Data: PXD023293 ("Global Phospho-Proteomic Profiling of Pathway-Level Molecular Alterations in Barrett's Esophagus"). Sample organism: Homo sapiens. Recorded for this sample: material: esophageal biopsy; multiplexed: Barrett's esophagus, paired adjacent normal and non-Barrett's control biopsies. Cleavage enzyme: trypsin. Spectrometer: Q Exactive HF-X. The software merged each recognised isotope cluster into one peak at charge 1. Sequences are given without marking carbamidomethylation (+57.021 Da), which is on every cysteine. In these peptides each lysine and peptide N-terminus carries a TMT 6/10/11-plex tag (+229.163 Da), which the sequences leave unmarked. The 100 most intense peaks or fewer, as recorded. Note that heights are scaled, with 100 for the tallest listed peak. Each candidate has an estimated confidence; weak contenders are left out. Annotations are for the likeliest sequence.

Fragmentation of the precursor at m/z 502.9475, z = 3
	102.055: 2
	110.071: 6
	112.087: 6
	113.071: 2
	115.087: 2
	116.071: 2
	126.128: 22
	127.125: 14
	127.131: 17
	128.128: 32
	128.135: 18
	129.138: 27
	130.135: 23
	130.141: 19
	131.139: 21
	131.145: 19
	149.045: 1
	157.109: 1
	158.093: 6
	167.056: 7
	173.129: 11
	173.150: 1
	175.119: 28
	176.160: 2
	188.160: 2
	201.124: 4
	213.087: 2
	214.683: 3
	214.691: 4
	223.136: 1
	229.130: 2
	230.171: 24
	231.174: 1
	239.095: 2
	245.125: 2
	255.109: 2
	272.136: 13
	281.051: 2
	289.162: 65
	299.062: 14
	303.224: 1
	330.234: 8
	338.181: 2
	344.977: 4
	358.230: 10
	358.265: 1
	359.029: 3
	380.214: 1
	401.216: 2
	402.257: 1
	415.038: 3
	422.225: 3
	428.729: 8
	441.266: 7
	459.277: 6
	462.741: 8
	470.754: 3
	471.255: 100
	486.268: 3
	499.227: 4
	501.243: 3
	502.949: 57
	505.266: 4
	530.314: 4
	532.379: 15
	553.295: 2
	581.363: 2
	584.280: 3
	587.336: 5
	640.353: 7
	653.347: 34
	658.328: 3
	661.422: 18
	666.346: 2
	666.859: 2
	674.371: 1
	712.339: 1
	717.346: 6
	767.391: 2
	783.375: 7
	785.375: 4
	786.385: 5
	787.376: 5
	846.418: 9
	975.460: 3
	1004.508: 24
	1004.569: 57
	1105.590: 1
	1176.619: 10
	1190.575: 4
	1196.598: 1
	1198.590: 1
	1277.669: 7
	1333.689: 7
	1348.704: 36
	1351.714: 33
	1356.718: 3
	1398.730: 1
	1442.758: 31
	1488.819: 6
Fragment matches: [(175.12, "y1"), (532.38, "y2"), (661.42, "y3"), (1105.59, "y9"), (553.30, "y9++"), (1176.62, "y10"), (402.26, "b2"), (459.28, "b3"), (530.31, "b4"), (587.34, "b5"), (674.37, "b6"), (846.42, "b8"), (975.46, "b9"), (666.86, "b10++"), (157.11, "y1-H2O"), (158.09, "y1-NH3"), (380.21, "y4-NH3++"), (441.27, "b3-H2O"), (303.22, "a1"), (502.95, "prec+++"), (102.06, "imm. E"), (112.09, "imm. R-NH3"), (230.17, "cleaved tag"), (126.13, "tag reporter"), (127.13, "tag reporter"), (127.13, "tag reporter"), (128.13, "tag reporter"), (128.14, "tag reporter"), (129.14, "tag reporter"), (130.14, "tag reporter"), (130.14, "tag reporter"), (131.14, "tag reporter"), (131.15, "tag reporter"), (231.17, "cleaved tag iso1")]
Putative peptide: TAGAGSGDEKR (almost certain)
PTMs: only the fixed ones; Elemental formula: C56[13C]8H109N17[15N]2O22; Explained intensity: 41%; Bond coverage: 9 of 10; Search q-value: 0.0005; Taxon: Homo sapiens; Measured neutral mass: 1505.821 Da